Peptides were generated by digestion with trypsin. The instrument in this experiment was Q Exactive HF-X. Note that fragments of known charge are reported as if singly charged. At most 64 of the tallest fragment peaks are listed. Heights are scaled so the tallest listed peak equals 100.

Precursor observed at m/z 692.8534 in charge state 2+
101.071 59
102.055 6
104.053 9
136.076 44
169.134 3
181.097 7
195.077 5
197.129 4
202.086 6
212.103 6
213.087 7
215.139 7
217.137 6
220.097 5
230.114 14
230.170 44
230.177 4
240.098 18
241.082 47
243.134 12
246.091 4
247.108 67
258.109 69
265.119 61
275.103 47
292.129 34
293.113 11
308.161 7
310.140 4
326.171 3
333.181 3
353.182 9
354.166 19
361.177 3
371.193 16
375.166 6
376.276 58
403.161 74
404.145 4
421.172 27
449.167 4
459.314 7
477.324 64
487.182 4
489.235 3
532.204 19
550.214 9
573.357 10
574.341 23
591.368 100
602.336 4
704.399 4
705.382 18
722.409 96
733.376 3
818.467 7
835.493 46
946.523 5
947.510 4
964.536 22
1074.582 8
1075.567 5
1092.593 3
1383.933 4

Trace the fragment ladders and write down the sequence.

The uncharged mass of the precursor at m/z 692.8534 (2+) is 1383.692 Da.

y ions in order from the C-terminus, measured from water plus a proton (19.018):
y1 376.276: +357.258 = K(+229.16)
y2 477.324: +101.048 = T
y3 591.368: +114.044 = N
y4 722.409: +131.041 = M
y5 835.493: +113.084 = L/I
y6 964.536: +129.043 = E
y7 1092.593: +128.057 = Q
What is left from the last y ion to MH+: 292.11 = tentatively E + Y, order unknown

Start at 1.007 (a proton) and follow the b series from the N-terminus:
b2 293.113: +292.106 = tentatively E + Y, order unknown
b3 421.172: +128.059 = Q
b4 550.214: +129.042 = E

From these steps alone: [292.106]QELMNTK(tmt). Leu and Ile weigh the same, so both are written L.

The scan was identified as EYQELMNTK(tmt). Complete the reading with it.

292.106 = EY (calculated 292.106)
Whole peptide: calculated 1383.691 Da, measured 1383.692.

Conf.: near certain
Peak assignments: immonium Q (101.07), a1 (102.06), immonium M (104.05), immonium Y (136.08), internal-EL-28 (215.14), internal-QE-28 (230.11), tag ion (230.17), internal-QE-18 (240.10), internal-EL (243.13), internal-MN (246.09), internal-QE (258.11), a2 (265.12), b2-18 (275.10), internal-YQ (292.13), b2 (293.11), internal-QEL-18 (353.18), internal-QEL (371.19), y1 (376.28), b3-18 (403.16), b3-17 (404.15), b3 (421.17), y2-18 (459.31), y2 (477.32), b4-18 (532.20), b4 (550.21), y3-18 (573.36), y3-17 (574.34), y3 (591.37), y4-18 (704.40), y4-17 (705.38), y4 (722.41), y5-17 (818.47), y5 (835.49), y6-18 (946.52), y6-17 (947.51), y6 (964.54), y7-18 (1074.58), y7-17 (1075.57), y7 (1092.59)